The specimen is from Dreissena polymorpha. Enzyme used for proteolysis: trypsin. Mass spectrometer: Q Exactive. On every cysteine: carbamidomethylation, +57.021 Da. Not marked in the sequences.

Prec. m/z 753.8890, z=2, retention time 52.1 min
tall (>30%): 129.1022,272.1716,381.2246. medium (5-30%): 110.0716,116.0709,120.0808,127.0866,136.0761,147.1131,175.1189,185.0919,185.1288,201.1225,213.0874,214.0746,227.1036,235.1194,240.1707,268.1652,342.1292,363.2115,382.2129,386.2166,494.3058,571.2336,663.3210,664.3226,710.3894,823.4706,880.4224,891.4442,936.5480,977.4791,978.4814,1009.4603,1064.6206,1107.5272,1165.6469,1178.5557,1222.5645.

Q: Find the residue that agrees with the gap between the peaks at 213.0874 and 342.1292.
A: The gap equals 129.0418 and corresponds to glutamate (E), which has a residue mass of 129.0426.

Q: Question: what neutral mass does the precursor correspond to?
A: (m/z − 1.00728) × 2 = 1505.763 Da.

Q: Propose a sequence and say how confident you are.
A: DPETGAIITDIPHK
Chance of being right: 0.90

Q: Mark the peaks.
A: 110.0716 = imm H, 129.1022 = y1-H2O, 147.1131 = y1, 185.0919 = a2, 213.0874 = b2, 342.1292 = b3, 363.2115 = y3-H2O, 381.2246 = y3, 494.3058 = y4, 571.2336 = b6, 710.3894 = y6, 823.4706 = y7, 936.5480 = y8, 1064.6206 = y10, 1165.6469 = y11

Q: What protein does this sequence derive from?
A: Uncharacterized protein (DPMN_037781, A0A9D4ME16), residues 83 to 96.

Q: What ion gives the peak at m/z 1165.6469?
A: At m/z 1165.6469: y11, corresponding to the last 11 residues (TGAIITDIPHK), charge 1+.

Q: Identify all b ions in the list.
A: b2, b3 and b6.

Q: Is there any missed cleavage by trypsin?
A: Missed cleavages: none.